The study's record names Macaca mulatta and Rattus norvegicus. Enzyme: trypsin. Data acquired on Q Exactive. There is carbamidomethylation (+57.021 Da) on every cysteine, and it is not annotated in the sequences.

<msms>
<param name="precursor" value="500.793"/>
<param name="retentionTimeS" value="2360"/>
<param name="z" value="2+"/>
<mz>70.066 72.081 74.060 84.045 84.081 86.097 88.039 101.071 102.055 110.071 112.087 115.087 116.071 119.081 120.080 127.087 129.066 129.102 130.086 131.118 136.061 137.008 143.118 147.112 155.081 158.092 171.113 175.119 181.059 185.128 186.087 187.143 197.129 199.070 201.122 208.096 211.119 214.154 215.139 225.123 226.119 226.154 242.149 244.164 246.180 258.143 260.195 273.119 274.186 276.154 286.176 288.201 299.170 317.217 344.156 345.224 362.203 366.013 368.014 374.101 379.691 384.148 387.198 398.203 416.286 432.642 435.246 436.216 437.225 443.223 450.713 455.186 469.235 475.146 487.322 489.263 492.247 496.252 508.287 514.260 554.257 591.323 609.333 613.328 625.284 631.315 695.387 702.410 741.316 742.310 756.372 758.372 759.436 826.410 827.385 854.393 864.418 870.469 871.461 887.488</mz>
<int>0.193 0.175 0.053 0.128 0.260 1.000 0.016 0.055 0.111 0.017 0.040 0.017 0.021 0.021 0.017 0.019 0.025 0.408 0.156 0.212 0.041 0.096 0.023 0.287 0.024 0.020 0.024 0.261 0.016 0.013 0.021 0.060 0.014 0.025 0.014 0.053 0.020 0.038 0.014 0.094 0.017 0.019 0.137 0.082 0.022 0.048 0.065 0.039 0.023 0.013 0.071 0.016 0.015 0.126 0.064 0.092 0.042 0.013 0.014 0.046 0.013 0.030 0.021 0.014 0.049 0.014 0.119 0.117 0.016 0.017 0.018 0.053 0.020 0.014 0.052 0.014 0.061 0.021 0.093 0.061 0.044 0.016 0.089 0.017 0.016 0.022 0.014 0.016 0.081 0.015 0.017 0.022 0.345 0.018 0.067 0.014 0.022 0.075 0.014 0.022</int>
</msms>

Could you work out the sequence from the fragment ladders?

The neutral mass is 999.571 Da for the 2+ precursor at m/z 500.793.

The y ions, taken from the C-terminus, build up from water plus a proton (19.018):
y1 147.112: +128.094 = K
y2 246.180: +99.068 = V
y3 317.217: +71.037 = A
y4 416.286: +99.069 = V
y5 487.322: +71.036 = A
y7 702.410: +215.088 = a gap consistent with N + T, or Q + S
y8 759.436: +57.026 = G
y9 887.488: +128.052 = Q
From the last y ion to the whole peptide (MH+): 113.09 = L/I

From the N-terminus, the b series, with one proton (1.007) as its origin:
b2 242.149: +241.142 = a gap consistent with L/I + Q
b3 299.170: +57.021 = G
b5 514.260: +215.090 = a gap consistent with N + T, or Q + S

Sequence with mass gaps: LQG[215.090]AVAVK. L = Leu or Ile.

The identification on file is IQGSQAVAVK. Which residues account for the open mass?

215.090 = SQ (calculated 215.091)
The peptide's calculated mass is 999.571 Da.

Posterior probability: 99%
Labelled peaks: 86.097 immonium L/I; 129.102 y1-18; 759.436 y8; 147.112 y1; 84.081 immonium K-17; 72.081 immonium V; 130.086 y1-17; 242.149 b2; 84.045 immonium Q-17; 317.217 y3; 435.246 y9-18(2+); 225.123 b2-17; 244.164 y5(2+); 870.469 y9-17; 344.156 internal GSQA; 514.260 b5; 101.071 immonium Q; 487.322 y5; 416.286 y4; 273.119 internal QGS; 214.154 a2; 171.113 internal AV; 143.118 internal AV-28; 246.180 y2; 887.488 y9; 186.087 internal QG; 496.252 b5-18; 158.092 internal QG-28; 702.410 y7; 299.170 b3